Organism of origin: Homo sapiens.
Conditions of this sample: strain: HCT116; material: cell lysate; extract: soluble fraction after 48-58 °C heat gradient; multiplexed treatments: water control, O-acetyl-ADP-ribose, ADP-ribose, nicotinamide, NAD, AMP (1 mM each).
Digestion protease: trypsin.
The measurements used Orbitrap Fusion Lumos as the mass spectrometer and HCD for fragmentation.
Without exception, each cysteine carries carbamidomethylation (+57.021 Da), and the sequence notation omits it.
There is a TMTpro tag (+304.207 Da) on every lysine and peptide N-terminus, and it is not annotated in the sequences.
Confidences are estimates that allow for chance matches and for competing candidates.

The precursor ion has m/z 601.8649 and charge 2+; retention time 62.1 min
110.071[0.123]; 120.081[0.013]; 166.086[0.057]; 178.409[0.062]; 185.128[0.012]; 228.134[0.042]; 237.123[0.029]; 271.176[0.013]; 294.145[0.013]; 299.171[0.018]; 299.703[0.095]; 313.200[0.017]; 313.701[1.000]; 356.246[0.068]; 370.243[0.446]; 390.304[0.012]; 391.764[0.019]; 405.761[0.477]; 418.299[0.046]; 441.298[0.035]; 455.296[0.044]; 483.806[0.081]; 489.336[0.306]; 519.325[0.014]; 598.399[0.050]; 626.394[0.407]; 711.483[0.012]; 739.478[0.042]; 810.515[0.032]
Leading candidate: LAHIAVGAF
Conf.: 0.99
Chemical formula: C51[13C]7H92N12[15N]2O13
Calculated mass: 1201.7144 Da
Precursor mass error: +0.7 ppm
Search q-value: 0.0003
Species: Homo sapiens
Neutral mass: 1201.715 Da
Order not fixed by the main ion series: none
Assignments:
405.761,b5 2+
370.243,b4 2+
626.394,b3
489.336,b2
110.071,immonium H
483.806,b7 2+
166.086,y1
598.399,a3
418.299,b1
455.296,b6 2+
228.134,int. AVG
739.478,b4
810.515,b5
237.123,y2
299.171,int. AVGA
519.325,b8 2+
120.081,immonium F
294.145,y3
711.483,a4
185.128,int. IA
390.304,a1